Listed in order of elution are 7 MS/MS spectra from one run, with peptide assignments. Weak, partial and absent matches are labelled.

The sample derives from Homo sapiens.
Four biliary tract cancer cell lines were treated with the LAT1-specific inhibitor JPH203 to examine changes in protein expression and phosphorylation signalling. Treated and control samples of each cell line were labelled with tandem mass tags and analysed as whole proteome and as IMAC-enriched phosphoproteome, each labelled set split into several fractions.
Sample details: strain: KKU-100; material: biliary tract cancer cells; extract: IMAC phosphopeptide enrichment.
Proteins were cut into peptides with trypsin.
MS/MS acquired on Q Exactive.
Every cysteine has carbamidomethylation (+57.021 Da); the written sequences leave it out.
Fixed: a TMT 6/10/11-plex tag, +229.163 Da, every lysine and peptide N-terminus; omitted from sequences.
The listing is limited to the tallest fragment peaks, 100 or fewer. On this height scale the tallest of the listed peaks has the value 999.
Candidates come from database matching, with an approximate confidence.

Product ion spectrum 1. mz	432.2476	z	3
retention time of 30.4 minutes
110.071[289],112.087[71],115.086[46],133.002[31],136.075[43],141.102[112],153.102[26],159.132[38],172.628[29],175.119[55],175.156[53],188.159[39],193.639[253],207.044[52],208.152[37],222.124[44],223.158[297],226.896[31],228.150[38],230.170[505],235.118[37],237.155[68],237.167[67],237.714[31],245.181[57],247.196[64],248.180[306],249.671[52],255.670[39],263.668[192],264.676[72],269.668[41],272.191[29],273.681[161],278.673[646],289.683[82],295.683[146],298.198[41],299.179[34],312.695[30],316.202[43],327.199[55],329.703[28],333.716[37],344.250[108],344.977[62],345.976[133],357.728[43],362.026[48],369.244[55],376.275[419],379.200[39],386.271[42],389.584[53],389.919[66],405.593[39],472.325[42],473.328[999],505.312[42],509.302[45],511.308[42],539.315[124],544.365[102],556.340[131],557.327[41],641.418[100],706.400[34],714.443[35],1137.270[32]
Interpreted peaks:
- y1 +K, 376.275
- y2 +P, 473.328
- y2++, 237.167
- y3 +A, 544.365
- y4 +P, 641.418
- b1 +R, 386.271
- b1++, 193.639
- b2++ +S, 237.155
- y4-NH3++, 312.695
- b2-H2O++, 228.150
- b3-H3PO4, 556.340
- b3-H3PO4++, 278.673
- b4-H3PO4++, 327.199
- imm(R-NH3), 112.087
- whole tag, 230.170
Candidate: RST(ph)PAPK
P(correct): 0.85
Lower-ranked matches: RS(ph)TPAPK 0.10
The peaks do not settle the modification site.

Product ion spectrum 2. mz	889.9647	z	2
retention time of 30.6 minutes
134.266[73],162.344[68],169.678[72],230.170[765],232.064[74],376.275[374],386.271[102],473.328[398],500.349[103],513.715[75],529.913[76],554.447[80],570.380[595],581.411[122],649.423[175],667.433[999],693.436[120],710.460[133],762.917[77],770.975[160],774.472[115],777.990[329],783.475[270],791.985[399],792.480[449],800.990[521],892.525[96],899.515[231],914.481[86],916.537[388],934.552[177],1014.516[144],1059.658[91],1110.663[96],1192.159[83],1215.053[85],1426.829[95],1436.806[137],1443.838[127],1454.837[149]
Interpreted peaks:
- y1 +K, 376.275
- y2 +P, 473.328
- y3 +P, 570.380
- y4 +P, 667.433
- b1 +R, 386.271
- y4-H2O, 649.423
- b4-H3PO4, 710.460
- b6-H3PO4, 1014.516
- whole tag, 230.170
Candidate: RRVS(ph)HS(ph)PPPK
P(correct): 0.99

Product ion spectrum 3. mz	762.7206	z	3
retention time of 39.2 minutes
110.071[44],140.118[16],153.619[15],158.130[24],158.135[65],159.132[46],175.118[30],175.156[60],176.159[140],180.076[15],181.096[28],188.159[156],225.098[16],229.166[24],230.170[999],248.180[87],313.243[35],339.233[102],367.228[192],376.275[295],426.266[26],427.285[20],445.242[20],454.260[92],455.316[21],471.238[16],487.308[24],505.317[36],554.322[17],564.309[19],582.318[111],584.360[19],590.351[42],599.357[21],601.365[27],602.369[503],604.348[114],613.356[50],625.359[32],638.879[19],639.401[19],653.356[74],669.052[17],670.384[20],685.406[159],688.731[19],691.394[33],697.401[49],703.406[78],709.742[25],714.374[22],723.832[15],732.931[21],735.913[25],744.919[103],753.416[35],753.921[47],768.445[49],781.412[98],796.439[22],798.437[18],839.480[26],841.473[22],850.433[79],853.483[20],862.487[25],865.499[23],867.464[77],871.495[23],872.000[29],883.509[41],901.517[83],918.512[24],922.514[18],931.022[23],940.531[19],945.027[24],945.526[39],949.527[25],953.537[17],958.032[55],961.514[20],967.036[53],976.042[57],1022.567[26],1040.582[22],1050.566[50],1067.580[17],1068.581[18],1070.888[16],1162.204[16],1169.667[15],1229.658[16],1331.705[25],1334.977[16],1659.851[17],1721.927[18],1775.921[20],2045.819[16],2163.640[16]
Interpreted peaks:
- y1 +K, 376.275
- y2 +E, 505.317
- y3 +P, 602.369
- b1 +H, 367.228
- b2 +S, 454.260
- b3 +Q, 582.318
- b4 +A, 653.356
- b5 +Q, 781.412
- y2-H2O, 487.308
- y3-H2O, 584.360
- y4-H3PO4, 685.406
- y6-H3PO4, 883.509
- b3-H2O, 564.309
- b6-H3PO4, 850.433
- b7-H3PO4++, 604.348
- b9-H3PO4++, 703.406
- a1, 339.233
- a2, 426.266
- a3, 554.322
- a4, 625.359
- a5, 753.416
- imm(H), 110.071
- whole tag, 230.170
Candidate: HSQAQS(ph)KPTT(ph)PEK
P(correct): 0.85
Lower-ranked matches: HSQAQS(ph)KPT(ph)TPEK 0.10
The peaks do not settle the modification site.

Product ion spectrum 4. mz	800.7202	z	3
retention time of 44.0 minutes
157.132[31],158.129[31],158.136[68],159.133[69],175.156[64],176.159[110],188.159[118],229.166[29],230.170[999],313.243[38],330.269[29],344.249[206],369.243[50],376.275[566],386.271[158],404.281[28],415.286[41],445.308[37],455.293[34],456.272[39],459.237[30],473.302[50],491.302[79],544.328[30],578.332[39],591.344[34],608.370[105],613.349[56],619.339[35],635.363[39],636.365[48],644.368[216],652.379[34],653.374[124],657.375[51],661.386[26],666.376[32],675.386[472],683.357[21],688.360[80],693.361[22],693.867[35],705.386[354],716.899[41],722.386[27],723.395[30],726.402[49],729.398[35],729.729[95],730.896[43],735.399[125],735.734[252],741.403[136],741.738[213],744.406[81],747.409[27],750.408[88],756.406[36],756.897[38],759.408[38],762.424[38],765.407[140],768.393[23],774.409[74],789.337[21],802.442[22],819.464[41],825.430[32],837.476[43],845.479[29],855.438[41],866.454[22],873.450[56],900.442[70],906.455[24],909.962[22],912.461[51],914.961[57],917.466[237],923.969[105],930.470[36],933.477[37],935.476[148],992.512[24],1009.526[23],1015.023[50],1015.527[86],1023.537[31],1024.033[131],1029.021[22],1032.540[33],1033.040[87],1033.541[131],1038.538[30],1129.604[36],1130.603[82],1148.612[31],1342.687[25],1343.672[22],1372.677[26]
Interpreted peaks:
- y1 +K, 376.275
- y2 +D, 491.302
- y3 +S, 578.332
- y4 +P, 675.386
- y8++, 693.361
- b1 +R, 386.271
- b2 +S, 473.302
- b3 +Y, 636.365
- y4-H2O, 657.375
- y5-H3PO4, 744.406
- y6-H3PO4, 873.450
- y8-H3PO4++, 644.368
- y10-H3PO4++, 750.408
- b2-H2O, 455.293
- b2-NH3, 456.272
- b3-NH3, 619.339
- b4-H3PO4, 705.386
- b5-H3PO4, 802.442
- b6-H3PO4, 917.466
- b6-H3PO4++, 459.237
- b8-H3PO4++, 666.376
- b9-H3PO4++, 730.896
- a2, 445.308
- a3, 608.370
- internal GKE, 544.328
- internal PDGKE, 756.406
- whole tag, 230.170
- y8++ isotope, 693.867
Candidate: RSYS(ph)PDGKES(ph)PSDK
P(correct): 0.99

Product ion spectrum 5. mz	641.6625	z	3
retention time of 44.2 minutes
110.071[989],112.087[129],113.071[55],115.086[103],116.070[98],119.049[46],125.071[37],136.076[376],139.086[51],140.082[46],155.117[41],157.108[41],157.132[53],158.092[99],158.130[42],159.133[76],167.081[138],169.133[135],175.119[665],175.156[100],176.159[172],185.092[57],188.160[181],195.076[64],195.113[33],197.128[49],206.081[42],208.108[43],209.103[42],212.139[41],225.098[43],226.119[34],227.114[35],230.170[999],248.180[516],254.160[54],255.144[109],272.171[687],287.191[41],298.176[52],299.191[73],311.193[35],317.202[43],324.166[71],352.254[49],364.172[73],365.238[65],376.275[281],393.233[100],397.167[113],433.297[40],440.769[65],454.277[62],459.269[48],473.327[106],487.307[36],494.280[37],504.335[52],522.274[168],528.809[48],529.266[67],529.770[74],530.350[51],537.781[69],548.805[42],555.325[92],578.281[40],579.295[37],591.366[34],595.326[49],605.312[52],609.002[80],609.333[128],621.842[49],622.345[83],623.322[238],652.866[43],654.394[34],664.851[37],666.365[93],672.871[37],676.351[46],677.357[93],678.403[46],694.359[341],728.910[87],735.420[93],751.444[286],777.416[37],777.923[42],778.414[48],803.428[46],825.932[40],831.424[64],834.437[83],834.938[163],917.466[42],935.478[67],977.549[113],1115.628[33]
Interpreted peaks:
- y1 +R, 175.119
- y2 +P, 272.171
- b1 +Y, 393.233
- b2 +E, 522.274
- b3 +T, 623.322
- b4 +A, 694.359
- b5 +H, 831.424
- b7++ +SR, 537.781
- y1-H2O, 157.108
- y1-NH3, 158.092
- y2-H2O, 254.160
- y2-NH3, 255.144
- y4-H3PO4, 454.277
- y5-H3PO4, 555.325
- y6-H3PO4, 654.394
- y7-H3PO4, 751.444
- b3-H2O, 605.312
- b4-H2O, 676.351
- b7-NH3++, 529.266
- b10-H2O++, 677.357
- b12-H3PO4++, 777.416
- a1, 365.238
- a2, 494.280
- a3, 595.326
- a4, 666.365
- a5, 803.428
- precursor-H3PO4+++, 609.002
- internal PV-CO, 169.133
- internal PV, 197.128
- internal AH, 209.103
- internal HS, 225.098
- internal PVT, 298.176
- imm(H), 110.071
- imm(R-NH3), 112.087
- imm(Y), 136.076
- whole tag, 230.170
- b7-NH3++ isotope, 529.770
- precursor-H3PO4+++ isotope, 609.333
- b12-H3PO4++ isotope, 777.923
Candidate: YETAHSRPVTLS(ph)PR
P(correct): 0.90
Lower-ranked matches: YETAHSRPVT(ph)LSPR 0.10
The peaks do not settle the modification site.

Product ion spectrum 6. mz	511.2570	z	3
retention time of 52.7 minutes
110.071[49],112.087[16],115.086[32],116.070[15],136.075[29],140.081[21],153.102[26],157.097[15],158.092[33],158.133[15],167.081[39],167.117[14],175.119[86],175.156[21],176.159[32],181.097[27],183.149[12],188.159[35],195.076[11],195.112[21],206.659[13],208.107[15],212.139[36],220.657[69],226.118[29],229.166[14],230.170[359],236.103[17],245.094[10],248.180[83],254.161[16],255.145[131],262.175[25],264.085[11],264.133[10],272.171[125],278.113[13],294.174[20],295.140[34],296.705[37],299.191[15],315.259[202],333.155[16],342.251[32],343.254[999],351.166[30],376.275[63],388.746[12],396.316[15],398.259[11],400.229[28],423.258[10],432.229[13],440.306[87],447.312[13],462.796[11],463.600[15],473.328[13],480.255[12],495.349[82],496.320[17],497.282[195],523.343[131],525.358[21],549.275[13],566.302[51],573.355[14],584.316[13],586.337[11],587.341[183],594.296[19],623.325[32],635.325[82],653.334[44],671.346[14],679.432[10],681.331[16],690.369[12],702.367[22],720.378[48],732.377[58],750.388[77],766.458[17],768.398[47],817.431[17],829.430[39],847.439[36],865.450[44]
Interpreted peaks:
- y1 +R, 175.119
- y2 +P, 272.171
- y3 +Q, 400.229
- y4 +P, 497.282
- b1 +I, 343.254
- b2 +P, 440.306
- b3 +M(ox), 587.341
- y1-NH3, 158.092
- y2-H2O, 254.161
- y2-NH3, 255.145
- y4-NH3, 480.255
- y5-H3PO4, 566.302
- y6-H3PO4, 653.334
- y7-H3PO4, 750.388
- y8-H3PO4, 847.439
- b3-CH4SO, 523.343
- a1, 315.259
- internal PP-CO, 167.117
- internal PP, 195.112
- internal PQ, 226.118
- internal PM(ox), 245.094
- imm(R-NH3), 112.087
- whole tag, 230.170
Candidate: IPM(ox)PPSS(ph)PQPR
P(correct): 0.60
Lower-ranked matches: IPM(ox)PPS(ph)SPQPR 0.35
The peaks do not settle the modification site.

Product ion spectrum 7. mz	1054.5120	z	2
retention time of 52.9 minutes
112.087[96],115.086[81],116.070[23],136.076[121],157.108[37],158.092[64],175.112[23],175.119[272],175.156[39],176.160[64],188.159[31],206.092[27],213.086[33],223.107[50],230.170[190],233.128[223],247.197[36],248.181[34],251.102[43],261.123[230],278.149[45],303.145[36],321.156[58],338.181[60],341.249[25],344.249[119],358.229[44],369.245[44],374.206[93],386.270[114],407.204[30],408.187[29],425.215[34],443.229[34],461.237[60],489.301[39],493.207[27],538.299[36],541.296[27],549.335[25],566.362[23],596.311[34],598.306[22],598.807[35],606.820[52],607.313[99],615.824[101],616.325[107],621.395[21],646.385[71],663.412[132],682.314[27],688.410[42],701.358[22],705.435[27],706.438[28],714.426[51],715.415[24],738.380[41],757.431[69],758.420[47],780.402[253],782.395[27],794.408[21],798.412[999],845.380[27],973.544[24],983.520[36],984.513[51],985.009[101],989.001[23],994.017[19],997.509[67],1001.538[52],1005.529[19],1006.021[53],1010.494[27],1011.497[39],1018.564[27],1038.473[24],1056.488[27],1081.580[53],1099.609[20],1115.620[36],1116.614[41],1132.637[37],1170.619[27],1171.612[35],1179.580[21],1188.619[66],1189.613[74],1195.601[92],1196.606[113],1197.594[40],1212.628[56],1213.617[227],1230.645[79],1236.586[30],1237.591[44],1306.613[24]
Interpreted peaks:
- y1 +R, 175.119
- y2 +Y, 338.181
- y3 +S, 425.215
- y4 +L, 538.299
- y5 +Y, 701.358
- y6 +P, 798.412
- y8 +PD, 1010.494
- y10 +PE, 1236.586
- b1 +R, 386.270
- b2 +Y, 549.335
- b3 +R, 705.435
- y1-H2O, 157.108
- y1-NH3, 158.092
- y2-NH3, 321.156
- y3-H2O, 407.204
- y3-NH3, 408.187
- y6-H2O, 780.402
- b3-NH3, 688.410
- b8-H3PO4, 1212.628
- b8-H3PO4++, 606.820
- precursor-H3PO4++, 1005.529
- internal PYL, 374.206
- internal PYLS, 461.237
- imm(R-NH3), 112.087
- imm(Y), 136.076
- whole tag, 230.170
- y10 isotope, 1237.591
Candidate: RYRS(ph)PEPDPYLSYR
P(correct): 0.99